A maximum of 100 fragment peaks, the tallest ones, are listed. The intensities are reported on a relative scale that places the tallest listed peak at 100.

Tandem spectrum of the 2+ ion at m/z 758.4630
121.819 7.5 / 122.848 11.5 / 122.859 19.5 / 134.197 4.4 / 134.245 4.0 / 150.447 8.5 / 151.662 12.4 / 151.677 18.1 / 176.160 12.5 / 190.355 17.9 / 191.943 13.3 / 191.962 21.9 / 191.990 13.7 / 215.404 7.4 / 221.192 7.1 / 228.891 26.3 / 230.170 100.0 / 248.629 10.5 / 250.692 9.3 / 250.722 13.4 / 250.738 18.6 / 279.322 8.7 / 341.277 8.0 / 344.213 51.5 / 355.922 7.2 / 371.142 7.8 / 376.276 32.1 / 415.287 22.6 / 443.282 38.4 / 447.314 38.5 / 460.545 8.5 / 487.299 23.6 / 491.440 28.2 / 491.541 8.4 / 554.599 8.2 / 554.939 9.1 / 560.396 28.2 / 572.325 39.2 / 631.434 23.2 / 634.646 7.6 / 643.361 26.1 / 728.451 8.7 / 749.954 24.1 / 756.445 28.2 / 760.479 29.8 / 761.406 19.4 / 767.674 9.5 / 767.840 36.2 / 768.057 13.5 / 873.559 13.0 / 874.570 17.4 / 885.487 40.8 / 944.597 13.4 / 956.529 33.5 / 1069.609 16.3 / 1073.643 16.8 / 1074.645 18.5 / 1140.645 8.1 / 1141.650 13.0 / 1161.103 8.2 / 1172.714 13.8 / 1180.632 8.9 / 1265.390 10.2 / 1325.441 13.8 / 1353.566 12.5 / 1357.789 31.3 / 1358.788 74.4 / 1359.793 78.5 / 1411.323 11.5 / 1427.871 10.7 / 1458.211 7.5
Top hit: (+229.16)-NVEALEALAK(+229.16), high
Formula: C62[13C]8H120N14[15N]2O20
Precursor error: +2.7 ppm
Species: Lacticaseibacillus rhamnosus
Observed mass: 1514.911 Da
Order not shown by the fragments: none
Peak identities: 230.17 = tag ion; 344.21 = b1; 376.28 = y1; 415.29 = a2; 443.28 = b2; 447.31 = y2; 560.40 = y3; 572.33 = b3; 631.43 = y4; 643.36 = b4; 728.45 = a5; 749.95 = prec-NH3++; 756.45 = b5; 760.48 = y5; 873.56 = y6; 885.49 = b6; 944.60 = y7; 956.53 = b7; 1069.61 = b8; 1073.64 = y8; 1074.65 = y8 isotope; 1140.65 = b9; 1172.71 = y9

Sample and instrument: Biological source: Lacticaseibacillus rhamnosus. Conditions of this sample: strain: BS-Pro-8 (KCTC 15876BP); material: bacterial vesicles (extracellular vesicles and cell-derived vesicles, pooled); method: TMT 6-plex, nano-LC C18, Orbitrap Exploris 480; tmt channels: extracellular vesicles and cell-derived vesicles. Proteins were subjected to digestion with trypsin. Fragmented using HCD.